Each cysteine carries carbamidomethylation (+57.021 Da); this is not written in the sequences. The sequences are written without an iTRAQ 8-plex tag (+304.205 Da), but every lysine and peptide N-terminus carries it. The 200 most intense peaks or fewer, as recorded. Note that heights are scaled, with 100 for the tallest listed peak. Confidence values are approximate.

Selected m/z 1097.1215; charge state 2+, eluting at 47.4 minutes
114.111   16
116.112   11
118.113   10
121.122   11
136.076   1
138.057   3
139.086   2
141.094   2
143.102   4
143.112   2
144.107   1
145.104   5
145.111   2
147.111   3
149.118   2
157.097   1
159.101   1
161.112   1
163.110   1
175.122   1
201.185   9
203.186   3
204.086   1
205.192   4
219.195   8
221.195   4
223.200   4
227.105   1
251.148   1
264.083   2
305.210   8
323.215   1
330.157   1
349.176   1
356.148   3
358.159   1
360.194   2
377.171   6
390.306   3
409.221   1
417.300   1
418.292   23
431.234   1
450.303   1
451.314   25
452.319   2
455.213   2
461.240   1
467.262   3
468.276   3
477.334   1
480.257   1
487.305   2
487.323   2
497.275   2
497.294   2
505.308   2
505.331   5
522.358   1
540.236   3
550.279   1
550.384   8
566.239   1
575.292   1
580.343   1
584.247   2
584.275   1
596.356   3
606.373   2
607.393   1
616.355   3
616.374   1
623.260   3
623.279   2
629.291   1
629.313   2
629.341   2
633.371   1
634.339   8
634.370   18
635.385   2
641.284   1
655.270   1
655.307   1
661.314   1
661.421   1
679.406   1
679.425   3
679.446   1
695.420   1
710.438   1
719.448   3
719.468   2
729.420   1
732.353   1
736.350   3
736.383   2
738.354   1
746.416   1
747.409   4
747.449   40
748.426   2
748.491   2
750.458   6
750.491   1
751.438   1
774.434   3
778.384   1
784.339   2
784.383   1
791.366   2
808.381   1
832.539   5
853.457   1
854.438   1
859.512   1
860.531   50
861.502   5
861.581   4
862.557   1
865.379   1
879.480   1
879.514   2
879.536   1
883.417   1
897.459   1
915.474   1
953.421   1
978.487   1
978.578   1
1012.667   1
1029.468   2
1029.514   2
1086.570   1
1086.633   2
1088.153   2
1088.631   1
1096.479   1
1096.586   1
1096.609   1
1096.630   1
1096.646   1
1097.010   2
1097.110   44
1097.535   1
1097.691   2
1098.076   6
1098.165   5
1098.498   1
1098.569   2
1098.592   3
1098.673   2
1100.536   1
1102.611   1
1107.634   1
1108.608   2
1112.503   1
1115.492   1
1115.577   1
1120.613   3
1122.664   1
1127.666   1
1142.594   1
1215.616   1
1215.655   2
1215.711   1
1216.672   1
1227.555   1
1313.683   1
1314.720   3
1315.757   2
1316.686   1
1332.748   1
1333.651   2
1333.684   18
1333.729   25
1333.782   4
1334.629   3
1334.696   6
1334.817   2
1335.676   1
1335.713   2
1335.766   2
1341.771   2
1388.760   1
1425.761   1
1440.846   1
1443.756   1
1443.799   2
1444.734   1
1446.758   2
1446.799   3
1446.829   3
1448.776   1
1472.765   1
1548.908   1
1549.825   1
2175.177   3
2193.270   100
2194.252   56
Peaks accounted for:
114.111,reporter ion
116.112,reporter ion
118.113,reporter ion
121.122,reporter ion
305.210,intact tag
358.159,int. EEV
390.306,a1
418.292,b1
451.314,y1
452.319,y1 isotope
455.213,int. PEEV
477.334,a2
487.323,b2-H2O
505.331,b2
550.384,y2
606.373,a3
616.355,b3-H2O
634.370,b3
661.421,y3-H2O
679.425,y3
747.449,b4
750.458,y4
832.539,a5
860.531,b5
861.502,y5-H2O
879.480,y13-H2O 2+
879.514,y5
978.578,y6
1086.633,b7
1088.631,parent-NH3 2+
1107.634,y7
1215.655,b8
1314.720,b9
1316.686,y9-NH3
1333.729,y9
1425.761,b10-H2O
1443.799,b10
1446.799,y10
Potential peptides:
1) LSELLPEEVEAEVK - 0.99
Theoretical neutral mass: 2192.2401 Da; Error: -5.3 ppm; Bonds covered: 12 of 13; Observed mass: 2192.228 Da; Order not shown by the fragments: P6-E7

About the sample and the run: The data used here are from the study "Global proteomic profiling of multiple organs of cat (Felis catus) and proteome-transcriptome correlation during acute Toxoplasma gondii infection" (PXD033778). This sample is of Felis catus origin. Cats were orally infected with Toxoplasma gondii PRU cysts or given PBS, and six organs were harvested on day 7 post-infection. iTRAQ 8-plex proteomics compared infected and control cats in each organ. Conditions of this sample: time: 7 days post-infection. Proteins were proteolysed with trypsin. Instrument = TripleTOF 5600.